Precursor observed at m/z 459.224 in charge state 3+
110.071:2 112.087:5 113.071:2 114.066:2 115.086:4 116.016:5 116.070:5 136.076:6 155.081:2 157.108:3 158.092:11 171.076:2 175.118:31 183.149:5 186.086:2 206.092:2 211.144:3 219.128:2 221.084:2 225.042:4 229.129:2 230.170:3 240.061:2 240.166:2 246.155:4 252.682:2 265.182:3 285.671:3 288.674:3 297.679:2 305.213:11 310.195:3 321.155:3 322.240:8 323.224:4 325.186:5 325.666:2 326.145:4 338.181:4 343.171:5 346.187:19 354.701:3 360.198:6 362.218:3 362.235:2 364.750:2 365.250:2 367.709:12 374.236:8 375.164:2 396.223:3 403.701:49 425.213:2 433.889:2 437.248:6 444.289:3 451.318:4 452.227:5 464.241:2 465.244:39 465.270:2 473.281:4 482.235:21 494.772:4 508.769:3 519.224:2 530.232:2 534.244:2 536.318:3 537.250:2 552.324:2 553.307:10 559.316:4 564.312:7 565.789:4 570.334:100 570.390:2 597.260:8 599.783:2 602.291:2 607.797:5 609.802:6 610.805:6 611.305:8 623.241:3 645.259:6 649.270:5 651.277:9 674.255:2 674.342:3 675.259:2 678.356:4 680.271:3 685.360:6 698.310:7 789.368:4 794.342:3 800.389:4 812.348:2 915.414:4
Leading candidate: [TMTpro]-C[Carbamidomethyl]VNTDGSYR
Certainty: high, 99%
Elemental formula: C50[13C]7H91N15[15N]2O20S | Matched intensity: 28% | Bonds covered: 8 of 8 | Source protein: Fibrillin-1 (FBN1, P35555) | Position in protein: 628-636 | Organism: Homo sapiens | Neutral mass: 1374.650 Da | Order taken from the database: none
Fragment annotation: 465.244 -> b1, 175.118 -> y1, 482.235 -> y4, 305.213 -> whole tag, 158.092 -> y1-NH3, 597.260 -> y5, 698.310 -> y6, 564.312 -> b2, 136.076 -> Imm-Y, 437.248 -> a1, 112.087 -> Imm-R-NH3, 338.181 -> y2, 678.356 -> b3, 794.342 -> y7-H2O, 536.318 -> a2, 157.108 -> y1-H2O, 321.155 -> y2-NH3, 812.348 -> y7, 425.213 -> y3

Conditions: The sample derives from Homo sapiens. Digestion was done with trypsin. For these measurements the instrument was Orbitrap Exploris 480 and fragmentation was done by HCD.